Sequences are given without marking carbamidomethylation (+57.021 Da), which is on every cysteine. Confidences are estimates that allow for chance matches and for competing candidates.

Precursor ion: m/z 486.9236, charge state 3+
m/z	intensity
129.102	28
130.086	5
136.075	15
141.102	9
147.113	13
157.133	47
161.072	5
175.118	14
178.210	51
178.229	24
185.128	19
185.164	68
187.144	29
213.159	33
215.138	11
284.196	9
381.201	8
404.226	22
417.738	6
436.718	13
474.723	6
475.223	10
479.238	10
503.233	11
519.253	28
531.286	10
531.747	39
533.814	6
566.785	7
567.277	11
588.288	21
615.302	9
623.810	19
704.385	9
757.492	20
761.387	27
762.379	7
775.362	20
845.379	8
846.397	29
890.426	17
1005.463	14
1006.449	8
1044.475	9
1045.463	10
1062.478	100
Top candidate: VLAIGDEK(+114.04)DQTR
Probability correct: 99%
Calculated monoisotopic mass: 1457.7474 Da
Precursor mass error: +1.1 ppm
Share of listed intensity explained: 60%
Source protein: General transcription factor 3C polypeptide 1 (GTF3C1, Q12789)
Location: 1402-1413
Organism: Homo sapiens
Neutral mass: 1457.749 Da
Order not fixed by the main ion series: V1-L2, Q10-T11
Peaks accounted for: 157.133 (internal LA-CO), 175.118 (y1), 185.128 (internal LA), 185.164 (a2), 213.159 (b2), 284.196 (b3), 381.201 (y5(2+)), 404.226 (y3), 436.718 (y6-H2O(2+)), 503.233 (y7(2+)), 519.253 (y4), 531.747 (y8(2+)), 588.288 (y9(2+)), 615.302 (y10-NH3(2+)), 623.810 (y10(2+)), 761.387 (y5), 890.426 (y6), 1005.463 (y7), 1044.475 (y8-H2O), 1045.463 (y8-NH3), 1062.478 (y8)

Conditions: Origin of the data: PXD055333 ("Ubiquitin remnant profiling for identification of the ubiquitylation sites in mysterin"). The sample analysed here came from Homo sapiens. Recorded for this sample: strain: HEK293T; material: cells; genotype: mysterin ATPase mutant (K2426A/K2775A) overexpression; extract: K-ε-GG ubiquitin remnant peptide enrichment. The protease used was trypsin. Acquisition details: instrument Orbitrap Fusion Lumos, fragmentation HCD.